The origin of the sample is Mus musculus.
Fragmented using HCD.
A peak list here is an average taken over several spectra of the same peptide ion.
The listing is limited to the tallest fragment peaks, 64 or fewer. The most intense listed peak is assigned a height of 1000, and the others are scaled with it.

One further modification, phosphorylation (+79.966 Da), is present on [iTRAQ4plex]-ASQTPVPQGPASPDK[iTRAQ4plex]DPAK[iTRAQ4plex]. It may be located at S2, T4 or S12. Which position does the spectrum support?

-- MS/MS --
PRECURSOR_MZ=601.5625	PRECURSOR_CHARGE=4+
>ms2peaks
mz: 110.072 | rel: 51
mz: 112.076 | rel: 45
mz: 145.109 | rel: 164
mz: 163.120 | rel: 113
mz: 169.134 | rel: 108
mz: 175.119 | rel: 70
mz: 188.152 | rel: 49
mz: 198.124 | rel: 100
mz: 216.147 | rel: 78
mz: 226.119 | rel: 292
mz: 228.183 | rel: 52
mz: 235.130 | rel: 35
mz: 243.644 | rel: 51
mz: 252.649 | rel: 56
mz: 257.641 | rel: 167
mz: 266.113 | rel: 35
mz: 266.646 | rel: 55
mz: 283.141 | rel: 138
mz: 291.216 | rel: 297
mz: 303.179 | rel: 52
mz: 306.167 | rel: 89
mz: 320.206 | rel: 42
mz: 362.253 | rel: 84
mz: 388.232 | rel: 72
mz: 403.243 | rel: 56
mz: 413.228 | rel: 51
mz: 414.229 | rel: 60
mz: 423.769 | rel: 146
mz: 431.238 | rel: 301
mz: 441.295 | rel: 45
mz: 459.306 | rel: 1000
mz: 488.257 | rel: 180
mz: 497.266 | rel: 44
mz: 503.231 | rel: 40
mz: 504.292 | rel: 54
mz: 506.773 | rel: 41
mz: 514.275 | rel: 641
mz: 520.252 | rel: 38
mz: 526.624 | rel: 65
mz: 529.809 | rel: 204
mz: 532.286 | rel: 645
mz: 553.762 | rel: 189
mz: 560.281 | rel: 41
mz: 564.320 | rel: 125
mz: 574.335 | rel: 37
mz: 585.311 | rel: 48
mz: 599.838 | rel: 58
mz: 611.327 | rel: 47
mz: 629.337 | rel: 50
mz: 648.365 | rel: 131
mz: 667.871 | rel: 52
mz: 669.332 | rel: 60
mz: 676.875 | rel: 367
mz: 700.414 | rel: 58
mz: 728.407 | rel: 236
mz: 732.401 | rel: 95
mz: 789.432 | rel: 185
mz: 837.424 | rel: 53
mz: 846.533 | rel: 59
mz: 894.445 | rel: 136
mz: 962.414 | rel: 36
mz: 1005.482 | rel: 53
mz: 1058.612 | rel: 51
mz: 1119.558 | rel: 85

Compatible with b4+ at 532.286, b5+ at 629.337 and b6+ at 728.407: S12. Not compatible: T4. The assignment to S12 agrees with b3+ at 431.238, b4+ at 532.286 and b6+ at 728.407, while the assignment to S2 does not. It is on S12, making the peptide [iTRAQ4plex]-ASQTPVPQGPAS[Phospho]PDK[iTRAQ4plex]DPAK[iTRAQ4plex].

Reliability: very high, 99%
Peaks accounted for:
m/z 459.31: y3+
m/z 532.29: b4+
m/z 514.28: b4-H2O+
m/z 676.88: y11-H3PO4++
m/z 431.24: b3+
m/z 291.22: y1+
m/z 226.12: internal PQ
m/z 728.41: b6+
m/z 529.81: y7++
m/z 789.43: y13-H3PO4++
m/z 145.11: tag ion
m/z 423.77: y5++
m/z 283.14: internal PQG
m/z 648.37: y10-H3PO4++
m/z 564.32: y8-H3PO4++
m/z 198.12: internal PQ-CO
m/z 362.25: y2+
m/z 216.15: b1+
m/z 388.23: internal DK[iTRAQ4plex]
m/z 846.53: y5+
m/z 700.41: a6+
m/z 599.84: y9-H3PO4++
m/z 403.24: a3+
m/z 504.29: a4+
m/z 303.18: b2+
m/z 1058.61: y7+
m/z 413.23: b3-H2O+
m/z 629.34: b5+
m/z 188.15: a1+
m/z 611.33: b5-H2O+
m/z 441.30: y3-H2O+
m/z 574.34: y4+